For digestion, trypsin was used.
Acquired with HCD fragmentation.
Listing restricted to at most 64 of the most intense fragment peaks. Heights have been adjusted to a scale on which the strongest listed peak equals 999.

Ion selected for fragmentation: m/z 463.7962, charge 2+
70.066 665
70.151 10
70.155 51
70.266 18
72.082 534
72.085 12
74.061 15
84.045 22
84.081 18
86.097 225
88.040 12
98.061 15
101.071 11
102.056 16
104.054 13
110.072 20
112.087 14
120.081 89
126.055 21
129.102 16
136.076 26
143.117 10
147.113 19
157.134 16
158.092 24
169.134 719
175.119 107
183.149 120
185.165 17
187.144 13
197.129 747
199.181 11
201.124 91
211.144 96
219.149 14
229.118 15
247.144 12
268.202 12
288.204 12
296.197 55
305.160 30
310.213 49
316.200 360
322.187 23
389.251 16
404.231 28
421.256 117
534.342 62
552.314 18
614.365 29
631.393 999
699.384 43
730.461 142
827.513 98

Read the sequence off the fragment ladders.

The precursor ion (m/z 463.7962, charge 2+) has a neutral mass of 925.578 Da.

Reading from the C-terminal end, the y series starts at water plus a proton (19.018):
y1 175.119: +156.101 = R
y2 322.187: +147.068 = F
y3 421.256: +99.069 = V
y4 534.342: +113.086 = L/I
y5 631.393: +97.051 = P
y6 730.461: +99.068 = V
y7 827.513: +97.052 = P
MH+ exceeds the last y ion by 99.07, corresponding to V

Reading the b ions from the N-terminus, with a proton (1.007) as the start:
b2 197.129: +196.122 = tentatively P + V, order unknown
b3 296.197: +99.068 = V

The peptide matched here is VPVPIVFR; its mass is calculated as 925.575 Da. Telling L from I takes more than these masses.

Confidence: confident
Peaks accounted for: 175.119 is y1; 322.187 is y2; 421.256 is y3; 534.342 is y4; 631.393 is y5; 316.200 is y5(2+); 730.461 is y6; 827.513 is y7; 197.129 is b2; 296.197 is b3; 158.092 is y1-NH3; 305.160 is y2-NH3; 404.231 is y3-NH3; 614.365 is y5-NH3; 169.134 is a2; 268.202 is a3; 183.149 is int(PI-CO); 211.144 is int(PI); 219.149 is int(VF-CO); 247.144 is int(VF); 310.213 is int(VPI); 70.066 is imm. P; 72.082 is imm. V; 86.097 is imm. L/I; 112.087 is imm. R-NH3; 120.081 is imm. F